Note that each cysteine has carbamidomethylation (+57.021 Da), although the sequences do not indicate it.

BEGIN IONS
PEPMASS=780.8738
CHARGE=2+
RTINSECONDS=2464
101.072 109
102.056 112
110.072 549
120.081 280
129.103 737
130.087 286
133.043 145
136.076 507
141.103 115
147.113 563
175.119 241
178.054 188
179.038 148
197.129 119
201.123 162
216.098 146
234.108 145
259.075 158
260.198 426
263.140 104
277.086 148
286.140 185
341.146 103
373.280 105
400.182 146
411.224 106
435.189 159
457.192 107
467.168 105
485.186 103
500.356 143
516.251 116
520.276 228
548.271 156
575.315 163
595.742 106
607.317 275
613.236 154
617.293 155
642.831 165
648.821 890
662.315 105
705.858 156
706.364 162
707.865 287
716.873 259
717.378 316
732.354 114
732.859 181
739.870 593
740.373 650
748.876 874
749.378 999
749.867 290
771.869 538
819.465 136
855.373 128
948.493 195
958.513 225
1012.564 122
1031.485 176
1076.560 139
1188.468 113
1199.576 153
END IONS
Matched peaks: y1 147.113, y2 260.198, y3 373.280, y7 819.465, y8 948.493, y9 1076.560, y10²⁺ 607.317, y11²⁺ 642.831, b2 277.086, b4 485.186, b5 613.236, b7 855.373, b10 1188.468, y1-H2O 129.103, y1-NH3 130.087, y9-CH4SO 1012.564, y10-CH4SO²⁺ 575.315, b2-H2O 259.075, b4-H2O 467.168, a1 102.056, prec-CH4SO²⁺ 748.876, prec-H2O²⁺ 771.869, Imm-Q 101.072, Imm-H 110.072, prec-CH4SO²⁺ M+1 749.378
Interpretation: EM[Oxidation]AHQELGM[Oxidation]ELLK
Match confidence: high
Mods: oxidation on M2 and oxidation on M9
Elemental formula: C65H109N17O23S2
Theoretical neutral mass: 1559.7324 Da
Matched intensity: 46%
Observed mass: 1559.733 Da
Order not fixed by the main ion series: E1-M2, G8-E10

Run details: Digestion was done with trypsin. Fragmentation: HCD; instrument: Q Exactive.